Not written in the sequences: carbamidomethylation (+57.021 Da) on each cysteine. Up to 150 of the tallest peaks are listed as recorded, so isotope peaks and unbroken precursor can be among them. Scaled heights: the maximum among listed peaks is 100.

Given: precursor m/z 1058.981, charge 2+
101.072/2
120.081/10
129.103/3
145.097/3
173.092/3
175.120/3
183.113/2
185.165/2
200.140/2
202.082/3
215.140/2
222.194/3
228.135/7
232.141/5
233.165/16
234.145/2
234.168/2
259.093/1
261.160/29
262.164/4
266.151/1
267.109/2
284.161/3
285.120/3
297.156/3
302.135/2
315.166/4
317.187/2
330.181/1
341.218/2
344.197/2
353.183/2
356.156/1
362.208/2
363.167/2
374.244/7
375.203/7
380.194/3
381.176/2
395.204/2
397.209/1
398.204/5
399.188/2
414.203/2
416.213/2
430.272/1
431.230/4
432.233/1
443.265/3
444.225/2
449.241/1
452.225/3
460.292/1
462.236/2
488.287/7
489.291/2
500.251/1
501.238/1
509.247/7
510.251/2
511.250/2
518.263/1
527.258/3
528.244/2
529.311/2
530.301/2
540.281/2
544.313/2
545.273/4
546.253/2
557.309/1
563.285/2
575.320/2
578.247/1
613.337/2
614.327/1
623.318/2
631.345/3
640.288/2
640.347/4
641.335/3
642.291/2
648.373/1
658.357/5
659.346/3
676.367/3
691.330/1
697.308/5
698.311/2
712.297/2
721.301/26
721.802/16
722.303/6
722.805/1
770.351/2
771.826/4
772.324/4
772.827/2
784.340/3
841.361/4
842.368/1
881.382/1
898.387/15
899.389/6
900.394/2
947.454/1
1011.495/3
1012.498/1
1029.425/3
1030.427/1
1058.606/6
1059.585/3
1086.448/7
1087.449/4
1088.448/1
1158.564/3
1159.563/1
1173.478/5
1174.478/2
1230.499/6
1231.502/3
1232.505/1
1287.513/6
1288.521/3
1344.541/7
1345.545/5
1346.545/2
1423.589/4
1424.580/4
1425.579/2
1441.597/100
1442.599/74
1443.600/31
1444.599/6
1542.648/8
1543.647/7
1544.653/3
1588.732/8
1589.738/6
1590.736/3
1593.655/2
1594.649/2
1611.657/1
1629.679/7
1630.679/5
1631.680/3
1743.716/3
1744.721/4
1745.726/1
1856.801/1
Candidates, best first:
1) LFLNSTPGGGSGMGGSGMGGYGR 0.99
Calculated mass: 2115.9466 Da
Share of listed intensity explained: 78%
From protein: Heterogeneous nuclear ribonucleoprotein H3 (HNRNPH3, P31942)
Species: Homo sapiens
Neutral mass: 2115.947 Da
Order taken from the database: L1-F2
Peak labels:
| m/z | ion |
|---|---|
| 1441.597 | y17 |
| 1442.599 | y17 isotope |
| 1443.600 | y17 2nd isotope |
| 261.160 | b2 |
| 721.301 | y17^2 |
| 233.165 | a2 |
| 721.802 | y17^2 isotope |
| 898.387 | y10 |
| 120.081 | Imm-F |
| 1542.648 | y18 |
| 509.247 | y5 |
| 375.203 | internal FLN |
| 374.244 | b3 |
| 1629.679 | y19 |
| 1086.448 | y12 |
| 488.287 | b4 |
| 228.135 | internal LN |
| 1543.647 | y18 isotope |
| 1344.541 | y16 |
| 1444.599 | y17 3rd isotope |
| 722.303 | y17^2 2nd isotope |
| 1230.499 | y14 |
| 899.389 | y10 isotope |
| 1287.513 | y15 |
| 232.141 | y2 |
| 1173.478 | y13 |
| 1630.679 | y19 isotope |
| 697.308 | y7 |
| 658.357 | b6-H2O |
| 1345.545 | y16 isotope |
| 771.826 | y18^2 |
| 262.164 | b2 isotope |
| 1087.449 | y12 isotope |
| 315.166 | internal LNS |
| 1744.721 | y20 isotope |
| 1423.589 | y17-H2O |
| 772.324 | y18^2 isotope |
| 841.361 | y9 |
| 1424.580 | y17-H2O isotope |
| 1288.521 | y15 isotope |
| 202.082 | internal NS |
| 1743.716 | y20 |
| 175.120 | y1 |
| 1544.653 | y18 2nd isotope |
| 784.340 | y8 |
| 1029.425 | y11 |
| 1231.502 | y14 isotope |
| 676.367 | b6 |
| 659.346 | b6-NH3 |
| 297.156 | internal LNS-H2O |
| 1631.680 | y19 2nd isotope |
| 452.225 | y4 |
| 1174.478 | y13 isotope |
| 575.320 | b5 |
| 200.140 | internal LN-CO |
| 416.213 | internal LNST |
| 462.236 | internal FLNS |
| 698.311 | y7 isotope |
| 489.291 | b4 isotope |
| 510.251 | y5 isotope |
| 1425.579 | y17-H2O 2nd isotope |
| 1346.545 | y16 2nd isotope |
| 234.168 | a2 isotope |
| 712.297 | y17-H2O^2 |
| 640.288 | y6 |
| 772.827 | y18^2 2nd isotope |
| 900.394 | y10 2nd isotope |
| 395.204 | y3 |
| 722.805 | y17^2 3rd isotope |
| 557.309 | b5-H2O |
| 1232.505 | y14 2nd isotope |
| 460.292 | a4 |
| 1745.726 | y20 2nd isotope |
| 1030.427 | y11 isotope |
| 842.368 | y9 isotope |
| 1088.448 | y12 2nd isotope |
| 1856.801 | y21 |
| 356.156 | internal PGGGS |
| 648.373 | a6 |
| 1611.657 | y19-H2O |

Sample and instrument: The analysed material came from Homo sapiens. Sample conditions: material: kidney tissue; method: LC-MS/MS, Q Exactive HF. Fragmentation technique: HCD.